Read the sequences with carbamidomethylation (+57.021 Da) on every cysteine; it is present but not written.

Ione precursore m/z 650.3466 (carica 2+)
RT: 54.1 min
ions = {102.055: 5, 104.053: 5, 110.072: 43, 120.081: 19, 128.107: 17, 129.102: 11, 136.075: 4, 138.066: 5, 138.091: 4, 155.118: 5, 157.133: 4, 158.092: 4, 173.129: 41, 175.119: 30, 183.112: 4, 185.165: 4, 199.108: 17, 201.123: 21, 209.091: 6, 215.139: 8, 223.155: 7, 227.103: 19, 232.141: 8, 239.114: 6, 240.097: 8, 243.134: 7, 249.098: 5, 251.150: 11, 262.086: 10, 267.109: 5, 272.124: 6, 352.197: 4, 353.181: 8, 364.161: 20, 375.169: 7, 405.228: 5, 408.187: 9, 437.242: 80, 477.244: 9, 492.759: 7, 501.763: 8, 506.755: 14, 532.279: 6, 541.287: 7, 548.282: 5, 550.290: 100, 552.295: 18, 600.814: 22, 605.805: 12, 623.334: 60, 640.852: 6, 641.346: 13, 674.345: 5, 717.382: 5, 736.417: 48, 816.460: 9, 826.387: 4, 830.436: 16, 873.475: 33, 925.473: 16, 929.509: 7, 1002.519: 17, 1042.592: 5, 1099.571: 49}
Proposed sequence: VTPEHLAFMVR (high)
Modified residues: none; Elemental formula: C59H94N16O15S; Calculated monoisotopic mass: 1298.6805 Da; Mass error: -1.4 ppm; Explained intensity: 76%; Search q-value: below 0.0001; Protein: 3,4-dihydroxy-2-butanone 4-phosphate synthase (ribBA, Q1D6W6); Residues: 44-54; Taxon: Myxococcus xanthus; Neutral mass: 1298.679 Da; Order not shown by the fragments: M9-V10
Peak identities:
550.290,y9++
437.242,y7++
623.334,y5
1099.571,y9
736.417,y6
110.072,imm(H)
173.129,a2
873.475,y7
175.119,y1
600.814,y10++
201.123,b2
364.161,int PEH
227.103,int PE
120.081,imm(F)
552.295,y4
199.108,int TP
1002.519,y8
641.346,parent-H2O++
251.150,int HL
477.244,int PEHL
501.763,y8++
541.287,y9-H2O++
492.759,y8-H2O++
223.155,int HL-CO
239.114,int EH-CO
209.091,int PE-H2O
405.228,y3
267.109,int EH
548.282,int PEHLA
102.055,imm(E)
104.053,imm(M)
249.098,int EH-H2O
158.092,y1-NH3
183.112,b2-H2O

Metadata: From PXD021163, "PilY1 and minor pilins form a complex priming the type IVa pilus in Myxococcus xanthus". In terms of species, the sample is from Myxococcus xanthus DK 1622. Sample conditions: strain: DK1622 derivative. Digestion enzyme: trypsin. Measurements were performed with Q Exactive as the instrument.